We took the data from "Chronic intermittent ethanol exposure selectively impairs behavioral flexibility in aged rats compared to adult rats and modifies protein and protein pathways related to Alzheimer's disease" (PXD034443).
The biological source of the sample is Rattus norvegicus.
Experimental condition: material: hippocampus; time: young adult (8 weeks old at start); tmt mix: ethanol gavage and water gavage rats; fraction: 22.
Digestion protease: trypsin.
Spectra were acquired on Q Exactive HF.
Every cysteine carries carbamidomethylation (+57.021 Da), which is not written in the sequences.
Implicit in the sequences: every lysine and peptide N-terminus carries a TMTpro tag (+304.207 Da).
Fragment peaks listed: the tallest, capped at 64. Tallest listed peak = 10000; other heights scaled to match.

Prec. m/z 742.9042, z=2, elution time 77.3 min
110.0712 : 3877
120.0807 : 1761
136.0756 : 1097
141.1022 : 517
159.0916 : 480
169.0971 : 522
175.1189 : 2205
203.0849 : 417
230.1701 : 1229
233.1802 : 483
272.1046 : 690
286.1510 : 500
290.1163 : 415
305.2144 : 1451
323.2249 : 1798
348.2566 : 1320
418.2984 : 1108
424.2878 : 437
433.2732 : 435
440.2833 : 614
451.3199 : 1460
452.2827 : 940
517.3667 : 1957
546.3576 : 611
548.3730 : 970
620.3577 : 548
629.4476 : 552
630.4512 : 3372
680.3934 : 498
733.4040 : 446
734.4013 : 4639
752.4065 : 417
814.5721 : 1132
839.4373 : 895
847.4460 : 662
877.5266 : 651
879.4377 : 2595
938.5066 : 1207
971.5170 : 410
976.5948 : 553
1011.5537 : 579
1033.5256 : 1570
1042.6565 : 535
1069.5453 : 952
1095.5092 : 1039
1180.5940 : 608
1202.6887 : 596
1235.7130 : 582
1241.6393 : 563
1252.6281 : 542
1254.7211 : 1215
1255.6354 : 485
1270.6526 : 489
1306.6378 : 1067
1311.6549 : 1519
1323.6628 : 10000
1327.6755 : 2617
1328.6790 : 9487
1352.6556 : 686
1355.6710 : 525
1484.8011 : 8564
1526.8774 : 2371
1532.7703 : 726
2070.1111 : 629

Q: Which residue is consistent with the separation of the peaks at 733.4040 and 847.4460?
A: It works out to 114.0420, which fits asparagine (N) (residue mass 114.0429).

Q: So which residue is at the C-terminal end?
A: Arginine [R].

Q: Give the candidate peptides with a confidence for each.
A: FWNSVMIQR, 0.99

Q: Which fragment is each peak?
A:
1484.8011  p
175.1189  y1
120.0807  imm. F
1033.5256  y8
305.2144  intact tag
938.5066  b5
1069.5453  b6
452.2827  b1
839.4373  b4
847.4460  y7
620.3577  b2-H2O
286.1510  y2-NH3
159.0916  imm. W
733.4040  y6
424.2878  a1
752.4065  b3

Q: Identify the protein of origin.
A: Coiled-coil-helix-coiled-coil-helix domain-containing protein 7 (Chchd7, A6JFM2), residues 50 to 58 (other genes whose proteins hold it: 1).